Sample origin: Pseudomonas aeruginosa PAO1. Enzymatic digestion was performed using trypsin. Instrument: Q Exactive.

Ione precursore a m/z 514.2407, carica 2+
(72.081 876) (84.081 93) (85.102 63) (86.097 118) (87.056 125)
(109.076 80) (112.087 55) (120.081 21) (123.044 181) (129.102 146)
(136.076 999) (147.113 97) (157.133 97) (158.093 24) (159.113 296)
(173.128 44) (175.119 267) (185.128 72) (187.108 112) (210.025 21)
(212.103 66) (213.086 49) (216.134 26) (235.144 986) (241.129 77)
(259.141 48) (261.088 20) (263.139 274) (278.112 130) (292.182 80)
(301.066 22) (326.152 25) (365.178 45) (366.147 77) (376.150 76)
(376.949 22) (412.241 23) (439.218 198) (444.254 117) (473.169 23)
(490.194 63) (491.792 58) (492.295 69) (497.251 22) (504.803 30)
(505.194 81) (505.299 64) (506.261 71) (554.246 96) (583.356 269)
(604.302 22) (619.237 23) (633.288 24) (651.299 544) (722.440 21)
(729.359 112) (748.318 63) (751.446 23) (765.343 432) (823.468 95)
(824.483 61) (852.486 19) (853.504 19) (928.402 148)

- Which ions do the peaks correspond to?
  y1 +K 147.113, y3 +YE 439.218, y4 +D 554.246, y5 +P 651.299, y5^2+ 326.152, y6 +N 765.343, y7 +Y 928.402, b2 +VY 263.139, y1-H2O 129.102, y5-H2O 633.288, y6-NH3 748.318, a2 235.144, internal NP 212.103, internal PD 213.086, internal YN 278.112, internal PDY 376.150, internal YNPD 490.194, internal PDYE 505.194, Imm-V 72.081, Imm-K-NH3 84.081, Imm-N 87.056, Imm-Y 136.076

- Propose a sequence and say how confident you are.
  VYNPDYEK
Estimated probability: 99%